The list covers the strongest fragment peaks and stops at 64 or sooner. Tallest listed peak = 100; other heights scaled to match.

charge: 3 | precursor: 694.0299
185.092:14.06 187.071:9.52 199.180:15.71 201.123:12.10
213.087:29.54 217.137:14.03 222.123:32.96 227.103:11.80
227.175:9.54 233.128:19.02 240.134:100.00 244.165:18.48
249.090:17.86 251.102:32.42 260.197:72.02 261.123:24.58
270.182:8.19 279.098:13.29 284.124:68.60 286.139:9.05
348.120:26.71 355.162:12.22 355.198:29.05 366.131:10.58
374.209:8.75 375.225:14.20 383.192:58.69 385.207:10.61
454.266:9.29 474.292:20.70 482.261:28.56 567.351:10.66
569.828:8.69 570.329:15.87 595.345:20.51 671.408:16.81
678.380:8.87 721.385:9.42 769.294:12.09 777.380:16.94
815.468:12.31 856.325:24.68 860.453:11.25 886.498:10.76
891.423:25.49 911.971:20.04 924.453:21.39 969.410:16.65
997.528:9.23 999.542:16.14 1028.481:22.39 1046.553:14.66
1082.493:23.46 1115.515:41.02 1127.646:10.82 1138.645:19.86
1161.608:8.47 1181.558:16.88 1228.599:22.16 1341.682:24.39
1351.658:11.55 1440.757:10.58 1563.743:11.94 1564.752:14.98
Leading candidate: EKPDAVVLISHNGMDVDIK
Probability: 0.99
Modifications: none
Elemental formula: C90H150N24O30S
Theoretical neutral mass: 2079.0670 Da
Backbone bonds with an ion: 12 of 18
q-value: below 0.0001
Protein match: Sulfur oxidation protein SoxB (soxB, Q8KDM5)
Residues: 310-328
Order taken from the database: E1-K2, D4-V6, G13-D15, I18-K19
Fragment assignments: 240.134: b2-H2O | 260.197: y2 | 284.124: int. PDA | 383.192: int. PDAV | 1115.515: y10 | 355.198: b3 | 482.261: int. PDAVV | 891.423: y8 | 1341.682: y12 | 1028.481: y9 | 1228.599: y11 | 474.292: y4 | 595.345: int. PDAVVL | 911.971: y17++ | 777.380: y7 | 375.225: y3 | 227.103: b4-NH3++ | 385.207: int. DAVV | 1440.757: y13 | 721.385: b7-H2O | 286.139: int. DAV | 270.182: int. AVV

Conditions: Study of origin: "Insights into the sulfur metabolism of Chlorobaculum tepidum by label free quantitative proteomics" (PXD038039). The sample derives from Chlorobaculum tepidum TLS. Sample details: material: whole cell lysate; time: 20 hours post incubation. Cleavage enzyme: trypsin. These are HCD spectra.